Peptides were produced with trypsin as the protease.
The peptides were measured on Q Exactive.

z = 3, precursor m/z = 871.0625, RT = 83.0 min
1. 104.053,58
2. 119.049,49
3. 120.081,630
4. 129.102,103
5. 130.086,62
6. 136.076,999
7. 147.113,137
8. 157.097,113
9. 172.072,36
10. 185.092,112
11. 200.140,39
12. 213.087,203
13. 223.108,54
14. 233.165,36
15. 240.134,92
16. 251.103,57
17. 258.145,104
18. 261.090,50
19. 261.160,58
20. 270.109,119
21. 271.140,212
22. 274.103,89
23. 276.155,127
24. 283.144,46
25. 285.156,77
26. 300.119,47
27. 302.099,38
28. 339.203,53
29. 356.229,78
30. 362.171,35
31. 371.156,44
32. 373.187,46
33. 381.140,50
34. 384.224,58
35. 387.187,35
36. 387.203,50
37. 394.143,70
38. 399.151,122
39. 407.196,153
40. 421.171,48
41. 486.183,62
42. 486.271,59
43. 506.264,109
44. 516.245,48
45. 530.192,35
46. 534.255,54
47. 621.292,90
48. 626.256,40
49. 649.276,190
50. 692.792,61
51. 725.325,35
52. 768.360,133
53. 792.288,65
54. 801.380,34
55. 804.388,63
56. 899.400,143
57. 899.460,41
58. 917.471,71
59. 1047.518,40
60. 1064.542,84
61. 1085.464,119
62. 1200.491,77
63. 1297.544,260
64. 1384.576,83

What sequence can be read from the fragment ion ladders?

The precursor at m/z 871.0625, charge 3+, has a neutral mass of 2610.166 Da.

y fragments, read from the C-terminus, starting with one water and one proton (19.018):
y1 147.113: +128.095 = K
y2 276.155: +129.042 = E
y3 407.196: +131.041 = M
y4 506.264: +99.068 = V
y5 621.292: +115.028 = D
y6 768.360: +147.068 = F
y7 899.400: +131.040 = M
y(n) 1085.464: +186.064 = possibly W, or A + D, or E + G
y(n) 1200.491: +115.027 = D
y(n) 1297.544: +97.053 = P
y(n) 1384.576: +87.032 = S
Remaining mass between the last y ion and MH+: 1226.60 = an unassigned stretch

For the b series, read from the N-terminus and start from a proton (1.007):
b(n) 157.097: +156.090 = possibly R, or G + V
b(n) 271.140: +114.043 = N
b(n) 384.224: +113.084 = L/I
b(n) 804.388: +420.164 = an unassigned stretch
b(n) 917.471: +113.083 = L/I
b(n) 1064.542: +147.071 = F

The complement of y 1384.576 lies 163.06 from b 1064.542: Y

Result: <156.090>NL<420.164>LFYSPD<186.064>MFDVMEK, incomplete where a mass is shown. Leu and Ile weigh the same, so both are written L.

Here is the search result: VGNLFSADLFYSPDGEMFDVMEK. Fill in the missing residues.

- VG: calculated 156.090, observed 156.090
- FSAD: calculated 420.164, observed 420.164
- GE: calculated 186.064, observed 186.064
Peptide mass: 2610.166 Da (calculated).

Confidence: 99%
Labelled peaks:
- 104.053: imm M
- 120.081: imm F
- 129.102: a2+
- 130.086: y1-NH3+
- 136.076: imm Y
- 147.113: y1+
- 157.097: b2+
- 172.072: int(GN)
- 185.092: int(SP)
- 213.087: int(PD)
- 223.108: int(YS-CO)
- 233.165: int(LF-CO)
- 251.103: int(YS)
- 258.145: y2-H2O+
- 261.090: int(EM)
- 261.160: int(LF)
- 270.109: int(PDG)
- 271.140: b3+
- 274.103: int(SAD)
- 276.155: y2+
- 285.156: int(GNL)
- 300.119: int(SPD)
- 302.099: int(DGE)
- 356.229: a4+
- 362.171: int(FDV)
- 384.224: b4+
- 387.187: int(SADL)
- 394.143: int(MFD)
- 399.151: int(PDGE)
- 407.196: y3+
- 421.171: int(FSAD)
- 506.264: y4+
- 530.192: int(PDGEM)
- 621.292: y5+
- 649.276: y11++
- 692.792: y12++
- 768.360: y6+
- 804.388: b8+
- 899.400: y7+
- 899.460: b9-H2O+
- 917.471: b9+
- 1047.518: b10-NH3+
- 1064.542: b10+
- 1085.464: y9+
- 1200.491: y10+
- 1297.544: y11+
- 1384.576: y12+